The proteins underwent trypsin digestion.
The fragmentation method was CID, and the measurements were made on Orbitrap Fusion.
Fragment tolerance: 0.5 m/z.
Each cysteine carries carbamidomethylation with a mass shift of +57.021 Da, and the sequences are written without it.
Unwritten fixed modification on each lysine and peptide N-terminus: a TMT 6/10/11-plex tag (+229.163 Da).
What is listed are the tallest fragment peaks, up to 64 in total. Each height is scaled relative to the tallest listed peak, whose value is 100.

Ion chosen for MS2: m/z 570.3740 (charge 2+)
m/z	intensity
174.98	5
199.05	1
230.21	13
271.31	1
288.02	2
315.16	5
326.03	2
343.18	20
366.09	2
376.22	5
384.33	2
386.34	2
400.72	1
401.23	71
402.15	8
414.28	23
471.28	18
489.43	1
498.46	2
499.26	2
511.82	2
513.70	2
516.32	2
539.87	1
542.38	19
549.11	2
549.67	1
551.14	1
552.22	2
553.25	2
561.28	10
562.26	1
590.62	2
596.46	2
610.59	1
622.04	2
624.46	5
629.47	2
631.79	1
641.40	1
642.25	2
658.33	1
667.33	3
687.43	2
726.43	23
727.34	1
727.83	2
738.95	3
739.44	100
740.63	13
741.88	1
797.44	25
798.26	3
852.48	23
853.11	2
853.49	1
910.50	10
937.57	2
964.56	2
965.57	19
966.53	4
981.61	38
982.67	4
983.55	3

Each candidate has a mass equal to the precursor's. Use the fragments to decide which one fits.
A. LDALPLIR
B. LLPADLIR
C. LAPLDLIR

Answer: C
Matches (b and y ions) = 10 for A, 11 for B and 15 for C.

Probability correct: 99%
Peak labels:
174.98 → y1
401.23 → y3
726.43 → y6
797.44 → y7
343.18 → b1
414.28 → b2
624.46 → b4
739.44 → b5
852.48 → b6
965.57 → b7
499.26 → y4-NH3
937.57 → a7
561.28 → precursor-H2O(2+)
402.15 → y3 iso1
727.34 → y6 iso1
740.63 → b5 iso1
798.26 → y7 iso1
966.53 → b7 iso1